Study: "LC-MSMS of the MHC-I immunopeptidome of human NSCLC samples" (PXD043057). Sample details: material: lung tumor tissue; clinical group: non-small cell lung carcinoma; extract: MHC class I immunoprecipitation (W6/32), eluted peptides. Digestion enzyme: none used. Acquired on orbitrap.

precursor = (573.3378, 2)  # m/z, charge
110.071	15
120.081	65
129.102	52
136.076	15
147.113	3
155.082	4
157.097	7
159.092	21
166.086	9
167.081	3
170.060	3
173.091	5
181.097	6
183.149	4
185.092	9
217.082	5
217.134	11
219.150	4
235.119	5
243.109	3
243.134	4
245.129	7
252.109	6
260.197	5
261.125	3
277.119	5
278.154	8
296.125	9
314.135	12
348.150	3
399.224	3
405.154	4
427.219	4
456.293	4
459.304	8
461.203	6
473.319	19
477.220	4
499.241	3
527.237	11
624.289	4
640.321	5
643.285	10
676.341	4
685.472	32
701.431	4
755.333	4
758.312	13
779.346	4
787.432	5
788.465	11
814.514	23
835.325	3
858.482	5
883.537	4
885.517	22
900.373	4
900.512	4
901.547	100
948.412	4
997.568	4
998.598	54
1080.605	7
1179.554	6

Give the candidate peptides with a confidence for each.
FPSEIVGKRI
Match confidence: 99%

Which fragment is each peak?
{"immonium F": 120.08, "int VG-28": 129.10, "int VG": 157.10, "int PS-18": 167.08, "int PS": 185.09, "int SE": 217.08, "a2": 217.13, "int EI": 243.13, "b2": 245.13, "int PSE-18": 296.13, "int PSE": 314.14, "int EIVG": 399.22, "int PSEI": 427.22, "y4-17": 456.29, "b4": 461.20, "y4": 473.32, "y6": 685.47, "y7": 814.51, "y8-18": 883.54, "y8": 901.55, "y9": 998.60}

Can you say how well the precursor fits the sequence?
Compared with the calculated m/z (573.3375), the error amounts to +0.5 ppm.